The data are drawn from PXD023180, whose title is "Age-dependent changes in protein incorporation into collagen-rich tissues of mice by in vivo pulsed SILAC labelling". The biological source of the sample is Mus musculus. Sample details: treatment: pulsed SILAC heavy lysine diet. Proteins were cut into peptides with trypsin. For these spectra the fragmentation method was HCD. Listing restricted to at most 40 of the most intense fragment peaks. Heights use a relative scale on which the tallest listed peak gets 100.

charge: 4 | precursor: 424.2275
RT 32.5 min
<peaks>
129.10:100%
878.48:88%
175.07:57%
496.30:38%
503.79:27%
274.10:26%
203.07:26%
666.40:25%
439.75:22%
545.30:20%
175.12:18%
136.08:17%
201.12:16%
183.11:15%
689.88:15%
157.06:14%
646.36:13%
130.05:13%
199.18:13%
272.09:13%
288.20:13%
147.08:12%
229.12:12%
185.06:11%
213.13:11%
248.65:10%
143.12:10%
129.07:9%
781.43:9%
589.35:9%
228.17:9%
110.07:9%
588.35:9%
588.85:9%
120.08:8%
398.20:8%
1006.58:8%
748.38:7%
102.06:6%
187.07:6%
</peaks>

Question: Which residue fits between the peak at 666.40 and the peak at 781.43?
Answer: Observed difference: 115.03. Matching residue: aspartate (D). Residue mass: 115.03.

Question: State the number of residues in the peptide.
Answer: It has 16 residues.

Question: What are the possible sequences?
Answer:
#1 IDSSDAVKPDGIAHIR: firm, 99%

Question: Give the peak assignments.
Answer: 110.07: immonium H, 147.08: internal SS-CO, 157.06: internal SS-H2O, 175.07: internal SS, 175.12: y1, 185.06: internal DS-H2O, 187.07: internal DA, 201.12: a2, 203.07: internal DS, 213.13: y3++, 228.17: internal VK, 229.12: b2, 248.65: y4++, 274.10: internal SDA, 288.20: y2, 398.20: internal KPDG, 439.75: y8++, 496.30: y4, 503.79: y9++, 588.85: y11++, 589.35: y11++ M+1, 646.36: y12++, 666.40: y6, 689.88: y13++, 781.43: y7, 878.48: y8, 1006.58: y9